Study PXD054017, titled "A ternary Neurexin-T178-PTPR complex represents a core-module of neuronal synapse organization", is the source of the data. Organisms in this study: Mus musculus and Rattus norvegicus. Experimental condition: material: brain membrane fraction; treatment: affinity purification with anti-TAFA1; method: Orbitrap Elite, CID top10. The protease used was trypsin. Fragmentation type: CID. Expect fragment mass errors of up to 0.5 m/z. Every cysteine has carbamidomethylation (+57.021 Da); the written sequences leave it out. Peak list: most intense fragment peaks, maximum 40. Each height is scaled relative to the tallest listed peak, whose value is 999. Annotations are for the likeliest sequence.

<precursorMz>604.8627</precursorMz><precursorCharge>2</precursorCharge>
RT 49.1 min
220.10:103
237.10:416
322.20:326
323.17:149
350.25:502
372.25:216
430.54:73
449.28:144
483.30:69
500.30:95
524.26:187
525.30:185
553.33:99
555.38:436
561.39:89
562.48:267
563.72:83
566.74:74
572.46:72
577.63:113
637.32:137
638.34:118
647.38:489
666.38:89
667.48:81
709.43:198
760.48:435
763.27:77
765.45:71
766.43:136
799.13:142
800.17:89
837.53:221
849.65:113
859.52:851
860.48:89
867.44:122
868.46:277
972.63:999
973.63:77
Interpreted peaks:
372.25 y3
500.30 y4
647.38 y5
760.48 y6
859.52 y7
430.54 y7^2
972.63 y8
555.38 y9^2
237.10 b2
350.25 b3
449.28 b4
562.48 b5
709.43 b6
837.53 b7
483.30 y4-17
220.10 b2-17
322.20 a3
860.48 y7 M+1
973.63 y8 M+1
Best hit: VHIVLFQPQK
Conf.: 99%
Lower-ranked matches: none
Modifications: none; Backbone bonds with an ion: 7 of 9; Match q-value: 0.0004; Observed mass: 1207.711 Da; Residues the ladder does not order: P8-K10